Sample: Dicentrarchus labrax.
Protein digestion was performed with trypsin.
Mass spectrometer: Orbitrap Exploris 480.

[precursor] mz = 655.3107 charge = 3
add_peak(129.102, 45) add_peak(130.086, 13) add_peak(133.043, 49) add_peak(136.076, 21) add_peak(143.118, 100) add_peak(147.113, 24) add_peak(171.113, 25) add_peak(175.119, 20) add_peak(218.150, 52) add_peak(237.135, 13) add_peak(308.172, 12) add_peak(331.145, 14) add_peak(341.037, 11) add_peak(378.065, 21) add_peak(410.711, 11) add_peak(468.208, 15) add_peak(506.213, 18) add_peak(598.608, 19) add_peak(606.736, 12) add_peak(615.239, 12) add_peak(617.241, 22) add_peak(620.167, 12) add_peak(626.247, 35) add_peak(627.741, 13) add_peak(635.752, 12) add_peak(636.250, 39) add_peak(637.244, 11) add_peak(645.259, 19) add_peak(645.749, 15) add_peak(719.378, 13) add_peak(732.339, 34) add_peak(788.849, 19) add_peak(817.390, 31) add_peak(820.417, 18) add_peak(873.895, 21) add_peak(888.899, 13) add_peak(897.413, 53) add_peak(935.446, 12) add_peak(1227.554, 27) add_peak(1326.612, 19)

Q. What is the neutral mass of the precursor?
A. 1962.910 Da, found by subtracting 1.00728 from the m/z and multiplying the difference by 3.

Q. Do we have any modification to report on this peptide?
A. Yes, the peptide carries carbamidomethylation on C3.

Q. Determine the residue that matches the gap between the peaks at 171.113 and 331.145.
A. The match is cysteine (C) with carbamidomethylation: gap 160.032, residue mass 160.031.

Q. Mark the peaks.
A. y1 +K 147.113 | y2 +A 218.150 | y6 719.378 | y7 +T 820.417 | y7^2 410.711 | y8 +D 935.446 | y10 +EY 1227.554 | y11 +V 1326.612 | y12^2 +H 732.339 | y14^2 +GL 817.390 | y15^2 +C(cam) 897.413 | y15^3 598.608 | b2 +GL 171.113 | b3 +C(cam) 331.145 | b15^2 873.895 | y1-H2O 129.102 | y1-NH3 130.086 | y15-NH3^2 888.899 | a2 143.118 | int. HV 237.135 | int. GLH 308.172 | immonium C(cam) 133.043 | immonium Y 136.076

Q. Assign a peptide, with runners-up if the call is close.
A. GLC(cam)GLHVEYDTTERDAK
Certainty: 99%
Could also be: none found